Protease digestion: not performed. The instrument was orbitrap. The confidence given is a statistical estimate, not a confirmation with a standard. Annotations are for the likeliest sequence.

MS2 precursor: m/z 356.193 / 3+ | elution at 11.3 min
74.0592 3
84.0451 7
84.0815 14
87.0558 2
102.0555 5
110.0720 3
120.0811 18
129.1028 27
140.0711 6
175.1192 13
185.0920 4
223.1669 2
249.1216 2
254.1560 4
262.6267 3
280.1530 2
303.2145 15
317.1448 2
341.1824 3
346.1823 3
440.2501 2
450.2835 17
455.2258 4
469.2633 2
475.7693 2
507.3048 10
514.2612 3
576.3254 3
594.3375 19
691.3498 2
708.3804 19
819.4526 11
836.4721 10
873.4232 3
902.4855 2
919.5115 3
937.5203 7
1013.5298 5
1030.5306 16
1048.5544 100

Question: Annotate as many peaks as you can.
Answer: 175.1192 -> y1 +R | 303.2145 -> y2 +K | 450.2835 -> y3 +F | 507.3048 -> y4 +G | 254.1560 -> y4++ | 594.3375 -> y5 +S | 708.3804 -> y6 +N | 836.4721 -> y7 +K | 937.5203 -> y8 +T | 469.2633 -> y8++ | 576.3254 -> y5-H2O | 691.3498 -> y6-NH3 | 346.1823 -> y6-NH3++ | 819.4526 -> y7-NH3 | 919.5115 -> y8-H2O | 341.1824 -> b3-H2O | 455.2258 -> b4-H2O | 102.0555 -> a1 | 74.0592 -> T immonium | 84.0451 -> E-H2O immonium | 84.0815 -> K-NH3 immonium | 87.0558 -> N immonium | 120.0811 -> F immonium

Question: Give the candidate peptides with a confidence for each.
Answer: ETKNSGFKR
Chance of being right: 99%